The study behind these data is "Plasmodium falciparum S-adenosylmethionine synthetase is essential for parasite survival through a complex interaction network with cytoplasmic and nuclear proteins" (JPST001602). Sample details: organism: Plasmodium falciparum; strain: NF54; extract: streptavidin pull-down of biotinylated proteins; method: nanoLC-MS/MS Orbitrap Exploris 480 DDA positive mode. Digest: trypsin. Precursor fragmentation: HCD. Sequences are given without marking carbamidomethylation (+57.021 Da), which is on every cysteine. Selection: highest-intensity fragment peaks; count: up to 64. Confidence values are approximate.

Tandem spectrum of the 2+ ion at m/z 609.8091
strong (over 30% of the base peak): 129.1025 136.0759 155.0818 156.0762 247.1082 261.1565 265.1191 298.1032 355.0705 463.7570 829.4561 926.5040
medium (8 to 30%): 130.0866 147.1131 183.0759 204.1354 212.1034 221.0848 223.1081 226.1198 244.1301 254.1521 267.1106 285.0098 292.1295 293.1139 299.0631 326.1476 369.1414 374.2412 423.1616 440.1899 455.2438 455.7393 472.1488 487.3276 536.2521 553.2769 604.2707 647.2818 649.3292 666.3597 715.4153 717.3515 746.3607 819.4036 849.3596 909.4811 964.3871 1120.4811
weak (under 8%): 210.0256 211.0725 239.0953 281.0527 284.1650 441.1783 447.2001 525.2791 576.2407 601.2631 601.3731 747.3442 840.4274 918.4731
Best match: EYPNNNIINK
Match confidence: 99%
Runners-up: none
Modified residues: none | Calculated mass: 1217.6041 Da | Explained intensity: 50% | Cleavages seen: 8 of 9 | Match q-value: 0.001 | Measured neutral mass: 1217.604 Da | Order not fixed by the main ion series: E1-Y2
Labelled peaks:
- a2, 265.1191
- y8++, 463.7570
- y8, 926.5040
- Y immonium, 136.0759
- y2, 261.1565
- y1-H2O, 129.1025
- y7, 829.4561
- y1, 147.1131
- internal-PNNNI, 553.2769
- y3, 374.2412
- internal-PNNN, 440.1899
- internal-PN, 212.1034
- y6, 715.4153
- y8-NH3++, 455.2438
- b2, 293.1139
- internal-PNNNII, 666.3597
- internal-PNN, 326.1476
- y1-NH3, 130.0866
- y2-NH3, 244.1301
- y8-NH3, 909.4811
- y4, 487.3276
- y5, 601.3731